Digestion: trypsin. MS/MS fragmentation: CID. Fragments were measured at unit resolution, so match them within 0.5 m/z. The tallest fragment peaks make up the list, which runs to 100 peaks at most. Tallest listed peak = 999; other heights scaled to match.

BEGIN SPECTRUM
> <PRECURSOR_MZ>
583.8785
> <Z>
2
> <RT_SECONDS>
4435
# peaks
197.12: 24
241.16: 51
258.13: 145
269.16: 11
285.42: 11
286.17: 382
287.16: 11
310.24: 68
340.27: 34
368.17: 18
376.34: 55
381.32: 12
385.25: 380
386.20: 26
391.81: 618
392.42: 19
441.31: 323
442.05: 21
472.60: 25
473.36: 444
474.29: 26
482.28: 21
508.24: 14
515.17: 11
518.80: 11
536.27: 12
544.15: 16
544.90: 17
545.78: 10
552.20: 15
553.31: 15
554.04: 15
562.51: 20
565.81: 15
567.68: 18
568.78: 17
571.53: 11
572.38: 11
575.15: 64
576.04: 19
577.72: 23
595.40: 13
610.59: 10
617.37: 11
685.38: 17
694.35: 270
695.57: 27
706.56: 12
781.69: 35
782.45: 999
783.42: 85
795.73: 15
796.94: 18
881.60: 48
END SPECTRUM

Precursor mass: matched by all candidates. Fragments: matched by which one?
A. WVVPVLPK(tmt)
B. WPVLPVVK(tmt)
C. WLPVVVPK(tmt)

A, WVVPVLPK(tmt).

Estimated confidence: probable
Matched peaks: y1 376.34, y2 473.36, y5 782.45, y5^2 391.81, y6 881.60, y6^2 441.31, b2 286.17, b3 385.25, b4 482.28, b6 694.35, a2 258.13, b3 M+1 386.20, y2 M+1 474.29, y5 M+1 783.42